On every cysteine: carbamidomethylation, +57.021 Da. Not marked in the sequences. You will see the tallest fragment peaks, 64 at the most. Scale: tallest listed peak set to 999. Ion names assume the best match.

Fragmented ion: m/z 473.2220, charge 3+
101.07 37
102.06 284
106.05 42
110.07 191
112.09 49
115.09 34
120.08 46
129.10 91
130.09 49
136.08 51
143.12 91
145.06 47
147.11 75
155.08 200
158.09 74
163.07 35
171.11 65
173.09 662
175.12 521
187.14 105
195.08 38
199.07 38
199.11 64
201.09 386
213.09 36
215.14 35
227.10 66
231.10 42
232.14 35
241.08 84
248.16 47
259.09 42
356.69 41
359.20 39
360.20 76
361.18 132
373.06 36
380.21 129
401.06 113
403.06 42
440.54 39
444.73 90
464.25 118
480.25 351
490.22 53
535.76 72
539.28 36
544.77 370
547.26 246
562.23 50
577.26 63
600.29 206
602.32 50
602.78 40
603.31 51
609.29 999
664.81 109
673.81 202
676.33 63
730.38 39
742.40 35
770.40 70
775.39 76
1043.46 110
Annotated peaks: 102.06 = imm. E, 112.09 = imm. R-NH3, 158.09 = y(1)-NH3, 173.09 = a(2), 175.12 = y(1), 201.09 = b(2), 231.10 = internal Q(+0.98)E-CO, 241.08 = internal Q(+0.98)E-H2O, 259.09 = internal Q(+0.98)E, 361.18 = y(3), 380.21 = y(6)++, 444.73 = y(7)++, 480.25 = y(8)++, 490.22 = y(4), 535.76 = y(9)-H2O++, 544.77 = y(9)++, 600.29 = y(10)-H2O++, 603.31 = y(5), 609.29 = y(10)++, 664.81 = y(11)-H2O++, 673.81 = y(11)++
Assignment: AQ(+0.98)EEAERLEADR
Certainty: 99%
Mods: deamidation on Q2
Molecular formula: C56H92N18O25
Monoisotopic mass: 1416.6481 Da
Mass error: -2.8 ppm
Explained intensity: 63%
Protein's organism: Homo sapiens
Stretches of unproven order: A10-D11

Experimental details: Species of origin: Homo sapiens. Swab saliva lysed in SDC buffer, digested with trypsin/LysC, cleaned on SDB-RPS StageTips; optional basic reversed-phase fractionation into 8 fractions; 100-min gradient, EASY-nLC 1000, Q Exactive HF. The sample: material: saliva; clinical group: healthy; fraction: 8. Cleaved with trypsin. Fragmented using HCD.